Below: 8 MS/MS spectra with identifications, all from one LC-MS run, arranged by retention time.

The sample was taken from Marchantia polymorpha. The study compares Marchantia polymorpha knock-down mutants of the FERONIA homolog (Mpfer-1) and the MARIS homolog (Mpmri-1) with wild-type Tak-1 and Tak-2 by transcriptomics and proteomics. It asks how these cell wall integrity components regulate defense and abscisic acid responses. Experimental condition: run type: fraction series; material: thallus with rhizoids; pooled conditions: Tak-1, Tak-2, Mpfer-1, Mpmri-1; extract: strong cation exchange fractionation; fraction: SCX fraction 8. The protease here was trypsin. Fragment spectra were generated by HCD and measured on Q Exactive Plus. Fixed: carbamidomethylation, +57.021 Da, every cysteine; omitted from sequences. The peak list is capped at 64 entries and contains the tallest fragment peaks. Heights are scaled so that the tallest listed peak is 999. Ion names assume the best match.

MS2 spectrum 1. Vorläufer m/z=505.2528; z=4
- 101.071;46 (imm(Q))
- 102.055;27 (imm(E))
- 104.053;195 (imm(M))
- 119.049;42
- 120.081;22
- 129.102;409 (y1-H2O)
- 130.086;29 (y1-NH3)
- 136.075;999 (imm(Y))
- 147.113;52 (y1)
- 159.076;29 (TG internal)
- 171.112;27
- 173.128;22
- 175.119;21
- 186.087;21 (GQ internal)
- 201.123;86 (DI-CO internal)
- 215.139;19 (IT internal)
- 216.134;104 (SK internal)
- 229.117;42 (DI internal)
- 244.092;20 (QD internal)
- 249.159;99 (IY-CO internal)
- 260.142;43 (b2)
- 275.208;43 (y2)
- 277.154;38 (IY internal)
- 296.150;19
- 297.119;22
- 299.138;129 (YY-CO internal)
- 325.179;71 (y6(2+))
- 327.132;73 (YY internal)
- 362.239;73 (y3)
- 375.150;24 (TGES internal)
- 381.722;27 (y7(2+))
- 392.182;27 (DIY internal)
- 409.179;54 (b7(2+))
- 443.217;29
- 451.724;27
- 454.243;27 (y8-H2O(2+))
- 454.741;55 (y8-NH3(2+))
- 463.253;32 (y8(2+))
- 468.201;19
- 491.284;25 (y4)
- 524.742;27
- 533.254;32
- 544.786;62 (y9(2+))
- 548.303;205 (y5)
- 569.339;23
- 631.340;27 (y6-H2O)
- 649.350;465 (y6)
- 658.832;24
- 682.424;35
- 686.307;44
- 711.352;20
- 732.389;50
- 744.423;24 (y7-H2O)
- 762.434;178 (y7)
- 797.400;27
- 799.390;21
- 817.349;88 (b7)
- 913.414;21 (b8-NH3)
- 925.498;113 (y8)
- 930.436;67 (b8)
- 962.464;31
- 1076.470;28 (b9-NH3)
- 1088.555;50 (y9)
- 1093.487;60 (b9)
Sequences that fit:
  MKEGQQDIYYITGESKK (99%)
Mods: none; Backbone bonds with an ion: 11 of 16; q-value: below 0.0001; Organism: Marchantia polymorpha; Stretches of unproven order: M1-K2, E3-D7

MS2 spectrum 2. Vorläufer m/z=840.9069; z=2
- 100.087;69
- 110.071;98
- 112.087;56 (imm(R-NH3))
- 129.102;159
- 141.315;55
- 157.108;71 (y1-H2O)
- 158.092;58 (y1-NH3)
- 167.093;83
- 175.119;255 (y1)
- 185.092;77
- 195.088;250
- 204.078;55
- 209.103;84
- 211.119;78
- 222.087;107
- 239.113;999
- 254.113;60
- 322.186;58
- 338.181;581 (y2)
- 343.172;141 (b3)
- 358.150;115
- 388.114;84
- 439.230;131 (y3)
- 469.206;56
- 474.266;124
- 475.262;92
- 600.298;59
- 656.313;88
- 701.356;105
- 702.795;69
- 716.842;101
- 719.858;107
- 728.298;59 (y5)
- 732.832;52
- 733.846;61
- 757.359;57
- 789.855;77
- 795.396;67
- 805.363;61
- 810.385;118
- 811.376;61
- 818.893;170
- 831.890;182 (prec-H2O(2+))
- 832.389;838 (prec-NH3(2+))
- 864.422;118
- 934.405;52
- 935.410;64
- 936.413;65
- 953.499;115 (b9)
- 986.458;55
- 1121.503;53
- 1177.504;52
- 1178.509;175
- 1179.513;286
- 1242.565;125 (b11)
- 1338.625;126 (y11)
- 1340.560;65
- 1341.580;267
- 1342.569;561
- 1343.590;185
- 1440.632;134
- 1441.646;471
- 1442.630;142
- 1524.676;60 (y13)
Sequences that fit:
  RGEGPTLIECETYR (90%)
Mods: only the fixed ones; Backbone bonds with an ion: 6 of 13; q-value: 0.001; Organism: Marchantia polymorpha; Stretches of unproven order: G2-E3, G4-E9, C10-E11

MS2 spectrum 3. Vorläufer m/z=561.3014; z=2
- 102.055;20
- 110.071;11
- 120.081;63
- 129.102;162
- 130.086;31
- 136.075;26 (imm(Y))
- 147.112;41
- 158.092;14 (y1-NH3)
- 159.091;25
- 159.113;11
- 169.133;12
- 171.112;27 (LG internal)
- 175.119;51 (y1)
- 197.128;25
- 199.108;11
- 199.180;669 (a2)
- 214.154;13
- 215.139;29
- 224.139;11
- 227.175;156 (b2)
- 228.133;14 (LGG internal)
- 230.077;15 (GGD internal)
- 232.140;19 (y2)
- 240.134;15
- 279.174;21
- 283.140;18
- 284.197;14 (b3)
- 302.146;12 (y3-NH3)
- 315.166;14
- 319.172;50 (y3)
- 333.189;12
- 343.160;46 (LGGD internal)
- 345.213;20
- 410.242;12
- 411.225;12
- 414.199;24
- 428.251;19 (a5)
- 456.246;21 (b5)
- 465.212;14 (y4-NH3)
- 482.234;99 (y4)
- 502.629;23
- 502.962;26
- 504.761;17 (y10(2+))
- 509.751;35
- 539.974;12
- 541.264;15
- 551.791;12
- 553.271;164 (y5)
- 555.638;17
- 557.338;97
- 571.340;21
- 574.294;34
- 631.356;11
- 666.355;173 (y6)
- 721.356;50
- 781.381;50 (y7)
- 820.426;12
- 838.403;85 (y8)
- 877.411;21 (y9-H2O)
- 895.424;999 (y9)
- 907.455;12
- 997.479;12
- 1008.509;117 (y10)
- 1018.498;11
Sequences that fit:
  LLGGDLAYSGR (99%)
Mods: none; Backbone bonds with an ion: 10 of 10; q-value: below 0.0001; Stretches of unproven order: none

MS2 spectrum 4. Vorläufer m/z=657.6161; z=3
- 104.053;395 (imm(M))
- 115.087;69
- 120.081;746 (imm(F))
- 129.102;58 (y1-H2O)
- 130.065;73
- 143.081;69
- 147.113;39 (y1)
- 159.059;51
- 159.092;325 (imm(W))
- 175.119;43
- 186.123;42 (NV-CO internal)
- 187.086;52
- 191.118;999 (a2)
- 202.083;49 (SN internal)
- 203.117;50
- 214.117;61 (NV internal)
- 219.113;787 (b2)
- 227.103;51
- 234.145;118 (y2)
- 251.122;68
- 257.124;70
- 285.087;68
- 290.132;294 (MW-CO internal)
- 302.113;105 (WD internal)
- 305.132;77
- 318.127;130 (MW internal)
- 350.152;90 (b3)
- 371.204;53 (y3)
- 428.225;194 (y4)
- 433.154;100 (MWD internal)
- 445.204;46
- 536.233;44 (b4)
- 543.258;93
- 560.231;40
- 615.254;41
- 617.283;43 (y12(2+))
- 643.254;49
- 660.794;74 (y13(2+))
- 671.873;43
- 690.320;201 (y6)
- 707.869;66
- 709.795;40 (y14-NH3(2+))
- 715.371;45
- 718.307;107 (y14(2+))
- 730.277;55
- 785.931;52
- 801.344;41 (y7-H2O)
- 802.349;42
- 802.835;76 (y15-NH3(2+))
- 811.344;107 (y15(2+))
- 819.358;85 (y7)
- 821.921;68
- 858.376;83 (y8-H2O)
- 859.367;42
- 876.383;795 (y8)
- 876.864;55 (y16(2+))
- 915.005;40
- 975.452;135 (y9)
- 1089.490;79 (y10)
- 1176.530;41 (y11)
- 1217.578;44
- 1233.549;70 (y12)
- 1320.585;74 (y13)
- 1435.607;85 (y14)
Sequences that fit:
  AFMWDSGSNVGEFDGHSK (99%)
Mods: none; Backbone bonds with an ion: 15 of 17; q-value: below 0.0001; Organism: Marchantia polymorpha; Stretches of unproven order: A1-F2, F13-D14

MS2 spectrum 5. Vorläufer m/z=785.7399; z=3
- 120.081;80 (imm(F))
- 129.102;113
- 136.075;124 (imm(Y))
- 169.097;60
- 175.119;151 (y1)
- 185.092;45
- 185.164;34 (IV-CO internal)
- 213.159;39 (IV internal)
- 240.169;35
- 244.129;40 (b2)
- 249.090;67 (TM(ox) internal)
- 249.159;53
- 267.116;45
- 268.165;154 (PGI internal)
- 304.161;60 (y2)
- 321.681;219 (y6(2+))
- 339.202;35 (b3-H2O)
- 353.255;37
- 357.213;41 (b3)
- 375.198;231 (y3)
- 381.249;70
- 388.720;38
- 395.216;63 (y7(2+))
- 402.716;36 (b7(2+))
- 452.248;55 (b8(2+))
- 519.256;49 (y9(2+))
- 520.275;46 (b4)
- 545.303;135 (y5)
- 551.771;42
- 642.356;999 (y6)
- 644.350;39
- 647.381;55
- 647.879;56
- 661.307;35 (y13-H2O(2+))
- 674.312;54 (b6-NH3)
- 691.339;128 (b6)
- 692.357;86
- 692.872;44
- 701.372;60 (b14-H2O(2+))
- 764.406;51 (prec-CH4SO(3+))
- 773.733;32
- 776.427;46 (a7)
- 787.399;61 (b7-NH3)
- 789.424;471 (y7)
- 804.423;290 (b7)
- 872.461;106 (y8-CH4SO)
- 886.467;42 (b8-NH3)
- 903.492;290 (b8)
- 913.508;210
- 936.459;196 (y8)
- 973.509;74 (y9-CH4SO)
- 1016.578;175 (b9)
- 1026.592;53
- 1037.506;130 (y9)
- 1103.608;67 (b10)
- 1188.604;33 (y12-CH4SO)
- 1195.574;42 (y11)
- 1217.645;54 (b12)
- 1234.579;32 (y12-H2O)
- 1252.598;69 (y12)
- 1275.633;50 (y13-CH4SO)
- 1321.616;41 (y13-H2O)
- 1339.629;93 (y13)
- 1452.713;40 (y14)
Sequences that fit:
  KDLYGNIVLSGGTTM(ox)FPGIAER (99%)
Mods: oxidation on M15; Backbone bonds with an ion: 18 of 21; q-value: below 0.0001; Stretches of unproven order: K1-D2, G5-N6, G18-I19

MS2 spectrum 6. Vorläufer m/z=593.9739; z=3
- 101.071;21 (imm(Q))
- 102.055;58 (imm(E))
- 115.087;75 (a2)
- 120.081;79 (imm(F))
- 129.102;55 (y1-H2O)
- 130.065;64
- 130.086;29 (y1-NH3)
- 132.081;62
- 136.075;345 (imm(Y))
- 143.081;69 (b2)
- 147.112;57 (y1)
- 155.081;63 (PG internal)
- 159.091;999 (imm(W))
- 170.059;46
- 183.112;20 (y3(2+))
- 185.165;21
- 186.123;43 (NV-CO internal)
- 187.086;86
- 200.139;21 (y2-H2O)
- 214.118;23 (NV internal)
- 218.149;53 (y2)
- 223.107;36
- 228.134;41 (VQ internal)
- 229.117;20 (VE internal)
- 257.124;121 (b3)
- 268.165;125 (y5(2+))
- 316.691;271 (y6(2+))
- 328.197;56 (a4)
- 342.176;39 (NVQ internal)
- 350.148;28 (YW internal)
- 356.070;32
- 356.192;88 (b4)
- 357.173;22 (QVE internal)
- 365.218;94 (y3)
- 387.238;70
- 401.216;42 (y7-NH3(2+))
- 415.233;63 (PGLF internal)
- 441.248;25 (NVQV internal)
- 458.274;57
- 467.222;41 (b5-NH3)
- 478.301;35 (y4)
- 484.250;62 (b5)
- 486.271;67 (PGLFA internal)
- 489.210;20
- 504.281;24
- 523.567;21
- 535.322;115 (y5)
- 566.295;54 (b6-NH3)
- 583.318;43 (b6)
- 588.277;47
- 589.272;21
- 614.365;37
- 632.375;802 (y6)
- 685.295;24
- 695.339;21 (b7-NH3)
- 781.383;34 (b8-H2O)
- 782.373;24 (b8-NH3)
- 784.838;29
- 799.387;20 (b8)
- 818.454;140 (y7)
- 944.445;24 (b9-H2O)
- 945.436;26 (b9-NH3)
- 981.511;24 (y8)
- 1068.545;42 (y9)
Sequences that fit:
  AANVQVESYWPGLFAK (99%)
Mods: none; Backbone bonds with an ion: 14 of 15; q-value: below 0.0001; Stretches of unproven order: none

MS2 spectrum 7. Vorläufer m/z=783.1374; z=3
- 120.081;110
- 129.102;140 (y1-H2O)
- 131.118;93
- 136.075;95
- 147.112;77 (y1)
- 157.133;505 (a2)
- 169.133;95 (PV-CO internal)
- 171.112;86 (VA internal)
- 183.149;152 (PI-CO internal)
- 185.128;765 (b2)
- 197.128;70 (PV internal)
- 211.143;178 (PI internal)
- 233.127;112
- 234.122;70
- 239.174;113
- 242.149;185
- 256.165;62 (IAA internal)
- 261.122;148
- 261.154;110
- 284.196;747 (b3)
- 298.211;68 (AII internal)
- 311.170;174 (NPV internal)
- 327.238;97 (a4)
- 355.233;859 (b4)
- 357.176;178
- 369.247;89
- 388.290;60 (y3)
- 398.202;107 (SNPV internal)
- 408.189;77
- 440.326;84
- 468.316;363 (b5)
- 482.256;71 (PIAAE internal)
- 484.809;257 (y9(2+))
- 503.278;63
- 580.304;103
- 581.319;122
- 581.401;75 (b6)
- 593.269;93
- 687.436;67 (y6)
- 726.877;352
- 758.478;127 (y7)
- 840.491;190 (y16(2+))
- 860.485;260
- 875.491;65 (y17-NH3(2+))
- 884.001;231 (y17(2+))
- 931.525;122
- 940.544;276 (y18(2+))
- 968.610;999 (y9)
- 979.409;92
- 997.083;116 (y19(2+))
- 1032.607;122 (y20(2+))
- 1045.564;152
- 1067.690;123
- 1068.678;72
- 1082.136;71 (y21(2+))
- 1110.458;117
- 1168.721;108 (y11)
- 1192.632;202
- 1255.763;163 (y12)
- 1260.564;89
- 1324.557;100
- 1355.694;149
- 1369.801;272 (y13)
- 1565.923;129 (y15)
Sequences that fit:
  AIVAIISNPVNSTVPIAAEVLKK (99%)
Mods: none; Backbone bonds with an ion: 15 of 22; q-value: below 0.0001; Organism: Marchantia polymorpha; Stretches of unproven order: A1-I2, P9-V10, T13-V14, P15-I16, A18-V20, L21-K22

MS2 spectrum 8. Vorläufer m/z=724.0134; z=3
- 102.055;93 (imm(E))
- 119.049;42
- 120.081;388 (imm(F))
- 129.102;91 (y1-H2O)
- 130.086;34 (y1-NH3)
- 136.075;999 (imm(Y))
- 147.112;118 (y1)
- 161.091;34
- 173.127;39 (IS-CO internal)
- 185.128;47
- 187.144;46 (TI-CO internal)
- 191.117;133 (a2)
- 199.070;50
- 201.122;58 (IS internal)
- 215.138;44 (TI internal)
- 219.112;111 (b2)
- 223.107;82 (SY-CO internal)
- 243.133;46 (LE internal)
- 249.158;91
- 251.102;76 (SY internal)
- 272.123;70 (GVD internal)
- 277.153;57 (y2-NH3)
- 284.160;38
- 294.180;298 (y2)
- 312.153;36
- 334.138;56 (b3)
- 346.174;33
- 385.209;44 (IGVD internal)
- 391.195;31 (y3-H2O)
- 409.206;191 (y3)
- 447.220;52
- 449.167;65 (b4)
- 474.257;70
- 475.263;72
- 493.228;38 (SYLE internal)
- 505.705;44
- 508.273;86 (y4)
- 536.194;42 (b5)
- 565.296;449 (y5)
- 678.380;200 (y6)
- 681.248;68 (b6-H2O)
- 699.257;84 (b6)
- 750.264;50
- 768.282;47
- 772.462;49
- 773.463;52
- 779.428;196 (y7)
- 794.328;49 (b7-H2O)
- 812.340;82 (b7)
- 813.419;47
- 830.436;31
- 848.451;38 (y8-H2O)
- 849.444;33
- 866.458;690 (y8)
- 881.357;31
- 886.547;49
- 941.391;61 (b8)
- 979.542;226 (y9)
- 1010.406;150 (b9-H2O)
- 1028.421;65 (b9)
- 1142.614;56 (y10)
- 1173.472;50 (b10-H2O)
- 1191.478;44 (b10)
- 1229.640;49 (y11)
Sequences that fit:
  FADDSYLESYISTIGVDFK (99%)
Mods: none; Backbone bonds with an ion: 17 of 18; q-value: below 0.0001; Stretches of unproven order: F1-A2